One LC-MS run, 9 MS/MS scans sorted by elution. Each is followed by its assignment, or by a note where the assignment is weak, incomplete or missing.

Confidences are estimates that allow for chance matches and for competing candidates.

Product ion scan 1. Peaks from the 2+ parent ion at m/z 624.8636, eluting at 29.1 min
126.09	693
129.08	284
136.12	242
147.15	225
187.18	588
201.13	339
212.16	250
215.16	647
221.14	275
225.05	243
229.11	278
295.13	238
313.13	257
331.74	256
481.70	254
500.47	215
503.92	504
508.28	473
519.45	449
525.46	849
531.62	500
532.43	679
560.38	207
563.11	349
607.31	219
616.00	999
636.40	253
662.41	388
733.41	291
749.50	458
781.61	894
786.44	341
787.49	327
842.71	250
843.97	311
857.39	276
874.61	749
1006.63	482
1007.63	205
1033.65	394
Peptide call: EIGSLIKPYTK (0.95)
Theoretical neutral mass: 1247.7125 Da
Cleavages seen: 6 of 10
Residues the ladder does not order: G3-L5, P8-T10
What each peak is:
147.15 y1
508.28 y4
636.40 y5
749.50 y6
1006.63 y9
503.92 y9++
560.38 y10++
500.47 b5
129.08 y1-H2O
225.05 b2-H2O
215.16 a2
616.00 p-H2O++
136.12 Y immonium
1007.63 y9 13C

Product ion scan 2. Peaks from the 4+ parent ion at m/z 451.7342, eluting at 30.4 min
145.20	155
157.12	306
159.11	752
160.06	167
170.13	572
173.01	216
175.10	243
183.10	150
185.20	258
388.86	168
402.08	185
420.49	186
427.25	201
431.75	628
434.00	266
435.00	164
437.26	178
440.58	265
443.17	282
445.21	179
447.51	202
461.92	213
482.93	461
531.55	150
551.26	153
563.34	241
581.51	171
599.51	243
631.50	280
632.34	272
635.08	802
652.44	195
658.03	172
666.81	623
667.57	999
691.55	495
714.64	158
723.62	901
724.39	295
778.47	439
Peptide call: WTALAVRPDQDTM[Oxidation]KR (0.55)
What each peak is:
175.10 y1
551.26 y4
631.50 y10++
666.81 y11++
445.21 y11+++
723.62 y12++
482.93 y12+++
157.12 y1-H2O
447.51 p-H2O++++
159.11 W immonium

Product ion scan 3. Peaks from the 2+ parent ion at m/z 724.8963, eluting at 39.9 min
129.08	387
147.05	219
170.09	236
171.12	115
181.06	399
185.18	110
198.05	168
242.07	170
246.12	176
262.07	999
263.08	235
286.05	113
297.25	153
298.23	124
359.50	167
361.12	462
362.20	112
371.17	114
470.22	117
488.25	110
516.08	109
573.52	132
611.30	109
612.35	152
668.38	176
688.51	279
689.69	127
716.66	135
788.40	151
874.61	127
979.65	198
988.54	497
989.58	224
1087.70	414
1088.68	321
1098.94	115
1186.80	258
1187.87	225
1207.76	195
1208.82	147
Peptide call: NM[Oxidation]VVNSVDTLLVK picked at isotope +1 (0.90)
Theoretical neutral mass: 1446.7752 Da
Cleavages seen: 8 of 12
Residues the ladder does not order: N1-M2, S6-V7, T9-L11
What each peak is:
147.05 y1
246.12 y2
573.52 y5
688.51 y6
874.61 y8
988.54 y9
1087.70 y10
1186.80 y11
262.07 b2
361.12 b3
129.08 y1-H2O
362.20 b3 13C
689.69 y6 13C
989.58 y9 13C
1088.68 y10 13C
1187.87 y11 13C

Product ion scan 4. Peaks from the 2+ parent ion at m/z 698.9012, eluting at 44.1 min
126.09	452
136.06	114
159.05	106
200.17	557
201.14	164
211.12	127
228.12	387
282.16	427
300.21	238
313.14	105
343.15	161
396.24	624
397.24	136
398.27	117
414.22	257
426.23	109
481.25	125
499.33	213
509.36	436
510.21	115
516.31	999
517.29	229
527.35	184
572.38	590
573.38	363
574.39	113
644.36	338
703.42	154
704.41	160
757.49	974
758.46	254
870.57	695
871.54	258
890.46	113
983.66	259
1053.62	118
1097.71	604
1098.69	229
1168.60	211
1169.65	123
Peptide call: not identified

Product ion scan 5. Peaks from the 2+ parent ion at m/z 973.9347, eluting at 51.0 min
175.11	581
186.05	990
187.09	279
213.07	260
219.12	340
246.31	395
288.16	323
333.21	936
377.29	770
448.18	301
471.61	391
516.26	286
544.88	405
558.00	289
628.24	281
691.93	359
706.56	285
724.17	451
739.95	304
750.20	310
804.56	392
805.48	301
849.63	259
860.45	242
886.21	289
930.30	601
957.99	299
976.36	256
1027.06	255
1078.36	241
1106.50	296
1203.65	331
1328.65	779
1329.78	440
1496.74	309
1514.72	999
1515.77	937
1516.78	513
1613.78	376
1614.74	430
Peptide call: unidentified

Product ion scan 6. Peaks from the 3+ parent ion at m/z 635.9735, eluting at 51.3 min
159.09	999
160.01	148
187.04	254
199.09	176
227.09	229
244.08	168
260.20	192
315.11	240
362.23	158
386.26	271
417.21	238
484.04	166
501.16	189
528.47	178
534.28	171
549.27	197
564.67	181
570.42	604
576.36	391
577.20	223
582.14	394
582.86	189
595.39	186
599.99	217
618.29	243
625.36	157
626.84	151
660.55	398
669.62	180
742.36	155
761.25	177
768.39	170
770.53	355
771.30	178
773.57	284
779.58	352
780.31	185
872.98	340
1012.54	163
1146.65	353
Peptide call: no confident match

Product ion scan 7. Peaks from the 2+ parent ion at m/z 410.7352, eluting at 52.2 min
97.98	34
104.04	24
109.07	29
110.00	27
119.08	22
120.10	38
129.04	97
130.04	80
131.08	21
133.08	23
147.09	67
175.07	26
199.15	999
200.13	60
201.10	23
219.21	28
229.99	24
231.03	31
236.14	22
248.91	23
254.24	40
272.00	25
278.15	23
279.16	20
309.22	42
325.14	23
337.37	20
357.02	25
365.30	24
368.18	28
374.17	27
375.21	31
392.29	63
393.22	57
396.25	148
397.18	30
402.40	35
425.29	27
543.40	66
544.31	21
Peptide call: none found

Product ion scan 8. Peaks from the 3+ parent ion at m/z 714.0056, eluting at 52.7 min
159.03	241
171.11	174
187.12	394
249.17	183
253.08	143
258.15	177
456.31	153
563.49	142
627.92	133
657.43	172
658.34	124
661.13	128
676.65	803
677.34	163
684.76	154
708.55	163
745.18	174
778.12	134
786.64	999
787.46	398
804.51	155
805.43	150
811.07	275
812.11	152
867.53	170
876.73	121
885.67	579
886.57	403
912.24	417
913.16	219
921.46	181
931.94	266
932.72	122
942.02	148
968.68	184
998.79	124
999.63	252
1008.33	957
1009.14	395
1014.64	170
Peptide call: no confident match

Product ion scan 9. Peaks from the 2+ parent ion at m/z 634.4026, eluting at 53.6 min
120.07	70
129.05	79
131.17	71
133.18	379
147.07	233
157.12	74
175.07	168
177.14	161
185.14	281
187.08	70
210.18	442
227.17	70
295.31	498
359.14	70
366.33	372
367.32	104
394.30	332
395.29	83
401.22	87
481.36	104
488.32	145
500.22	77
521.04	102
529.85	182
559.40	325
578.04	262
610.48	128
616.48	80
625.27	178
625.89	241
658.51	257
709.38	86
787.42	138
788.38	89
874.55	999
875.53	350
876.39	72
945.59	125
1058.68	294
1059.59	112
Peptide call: unassigned

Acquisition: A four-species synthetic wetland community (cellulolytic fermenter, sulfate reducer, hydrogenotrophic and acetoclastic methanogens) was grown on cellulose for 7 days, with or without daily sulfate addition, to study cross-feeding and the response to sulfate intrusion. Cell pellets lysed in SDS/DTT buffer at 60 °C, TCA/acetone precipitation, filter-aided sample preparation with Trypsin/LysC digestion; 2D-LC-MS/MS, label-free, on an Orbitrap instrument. Experimental condition: organism: Ruminiclostridium cellulolyticum + Desulfovibrio vulgaris + Methanospirillum hungatei + Methanosaeta concilii; strain: H10 + Hildenborough + JF-1 + GP6; material: cells (quad-culture cell pellet); medium: modified VM medium with 10 g/L cellulose. Digest: trypsin. Which instrument and fragmentation? LTQ Orbitrap Elite and HCD. Fragments were measured at unit resolution, so match them within 0.5 m/z.